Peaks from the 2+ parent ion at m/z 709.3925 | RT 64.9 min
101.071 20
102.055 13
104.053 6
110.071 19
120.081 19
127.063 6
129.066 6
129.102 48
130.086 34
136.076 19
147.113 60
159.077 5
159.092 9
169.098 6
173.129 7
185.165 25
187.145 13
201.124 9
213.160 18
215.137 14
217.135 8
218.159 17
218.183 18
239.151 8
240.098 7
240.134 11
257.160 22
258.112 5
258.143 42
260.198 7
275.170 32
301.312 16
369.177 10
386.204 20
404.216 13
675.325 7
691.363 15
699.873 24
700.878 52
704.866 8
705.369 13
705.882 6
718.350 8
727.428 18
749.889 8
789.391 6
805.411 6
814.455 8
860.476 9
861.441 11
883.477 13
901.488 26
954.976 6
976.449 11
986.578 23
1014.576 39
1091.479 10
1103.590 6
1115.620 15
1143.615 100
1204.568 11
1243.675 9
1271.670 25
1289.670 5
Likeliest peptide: ASWRIISSIEQK
Est. probability: 99%
Modified residues: none
Molecular formula: C63H104N18O19
Matched intensity: 62%
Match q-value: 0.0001
Protein match: 14-3-3 protein epsilon (Ywhae, P62259)
Location: 58-69
Taxon: Mus musculus
Order not shown by the fragments: A1-S2, W3-I6
What each peak is:
147.113 y1 +K
275.170 y2 +Q
404.216 y3 +E
691.363 y6 +SSI
159.077 b2 +AS
727.428 b6
814.455 b7 +S
901.488 b8 +S
1014.576 b9 +I
1143.615 b10 +E
1271.670 b11 +Q
129.102 y1-H2O
130.086 y1-NH3
257.160 y2-H2O
258.143 y2-NH3
386.204 y3-H2O
883.477 b8-H2O
986.578 a9
1115.620 a10
1243.675 a11
700.878 parent-NH3²⁺
173.129 internal-IS-CO
201.124 internal-IS
101.071 Q immonium
102.055 E immonium
159.092 W immonium

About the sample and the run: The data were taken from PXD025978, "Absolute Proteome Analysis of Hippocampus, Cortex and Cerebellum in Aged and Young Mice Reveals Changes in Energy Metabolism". Material from Mus musculus was analysed. Recorded for this sample: strain: C57BL/10J; extract: SDS lysate, MED FASP LysC and trypsin digest. Proteins were proteolysed with trypsin. Fragmentation was carried out by HCD, with Q Exactive HF as the instrument.